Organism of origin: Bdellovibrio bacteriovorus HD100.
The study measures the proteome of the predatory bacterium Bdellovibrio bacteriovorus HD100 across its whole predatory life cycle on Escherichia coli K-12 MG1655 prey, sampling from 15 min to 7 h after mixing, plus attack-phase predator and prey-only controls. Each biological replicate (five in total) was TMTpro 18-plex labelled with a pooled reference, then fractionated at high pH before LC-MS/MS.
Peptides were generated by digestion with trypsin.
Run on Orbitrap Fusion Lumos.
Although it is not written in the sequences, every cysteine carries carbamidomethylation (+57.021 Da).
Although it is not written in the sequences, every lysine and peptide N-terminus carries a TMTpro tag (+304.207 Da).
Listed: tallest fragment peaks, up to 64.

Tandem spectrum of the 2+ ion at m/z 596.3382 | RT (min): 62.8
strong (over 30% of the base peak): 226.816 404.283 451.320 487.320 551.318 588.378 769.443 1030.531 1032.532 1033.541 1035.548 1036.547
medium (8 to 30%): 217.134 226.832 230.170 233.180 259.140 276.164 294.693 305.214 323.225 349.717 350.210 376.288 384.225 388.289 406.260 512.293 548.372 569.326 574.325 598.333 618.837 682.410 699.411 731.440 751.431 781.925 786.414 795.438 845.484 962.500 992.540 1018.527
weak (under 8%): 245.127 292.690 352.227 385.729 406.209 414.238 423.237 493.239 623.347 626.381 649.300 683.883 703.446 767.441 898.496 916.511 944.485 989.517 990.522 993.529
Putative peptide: TYLSFTR [99%]
Modified residues: only the fixed ones
Monoisotopic mass: 1190.6620 Da
Mass error: -0.1 ppm
Bonds covered: 5 of 6
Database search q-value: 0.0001
From protein: Peptidyl-dipeptidase (dcp, Q6MII6)
Location: 139-145
Identified fragments: 259.140 -> y2-NH3 | 276.164 -> y2 | 305.214 -> intact tag | 406.209 -> y3-NH3 | 406.260 -> b1 | 423.237 -> y3 | 493.239 -> y4-NH3 | 551.318 -> b2-H2O | 569.326 -> b2 | 623.347 -> y5 | 682.410 -> b3 | 751.431 -> b4-H2O | 769.443 -> b4 | 786.414 -> y6 | 898.496 -> b5-H2O | 916.511 -> b5